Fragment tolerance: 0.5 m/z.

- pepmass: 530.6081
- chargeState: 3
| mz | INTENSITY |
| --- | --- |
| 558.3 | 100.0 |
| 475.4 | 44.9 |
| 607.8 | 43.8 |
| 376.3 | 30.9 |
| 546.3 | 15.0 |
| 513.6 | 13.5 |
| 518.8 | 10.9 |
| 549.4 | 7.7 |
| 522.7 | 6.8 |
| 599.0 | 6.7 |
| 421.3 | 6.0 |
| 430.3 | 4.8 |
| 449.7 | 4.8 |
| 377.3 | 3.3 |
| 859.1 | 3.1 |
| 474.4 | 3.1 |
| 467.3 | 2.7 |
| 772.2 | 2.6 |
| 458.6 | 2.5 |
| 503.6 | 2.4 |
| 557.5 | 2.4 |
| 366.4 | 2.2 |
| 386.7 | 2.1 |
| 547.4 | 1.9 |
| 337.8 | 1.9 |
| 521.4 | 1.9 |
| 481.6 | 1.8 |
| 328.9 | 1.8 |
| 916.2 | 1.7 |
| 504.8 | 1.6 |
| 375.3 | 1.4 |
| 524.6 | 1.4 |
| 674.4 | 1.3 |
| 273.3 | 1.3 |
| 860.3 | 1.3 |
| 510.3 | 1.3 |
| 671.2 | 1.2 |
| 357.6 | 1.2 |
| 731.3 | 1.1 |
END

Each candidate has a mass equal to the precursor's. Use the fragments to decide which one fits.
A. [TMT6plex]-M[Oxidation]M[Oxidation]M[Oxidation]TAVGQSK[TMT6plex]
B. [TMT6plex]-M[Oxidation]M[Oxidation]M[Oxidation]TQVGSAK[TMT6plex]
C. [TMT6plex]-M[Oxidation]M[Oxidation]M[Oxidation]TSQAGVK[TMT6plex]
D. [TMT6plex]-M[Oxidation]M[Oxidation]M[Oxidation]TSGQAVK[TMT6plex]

D

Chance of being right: 99%
Labelled peaks:
558.3: b8(2+)
475.4: y2
607.8: b9(2+) or y9(2+)
376.3: y1
546.3: y3
513.6: b7-18(2+)
549.4: b8-18(2+)
522.7: b7(2+)
421.3: b5-18(2+)
430.3: b5(2+)
449.7: b6-18(2+)
859.1: b5
772.2: b4
366.4: y5(2+)
547.4: y3 isotope
860.3: b5 isotope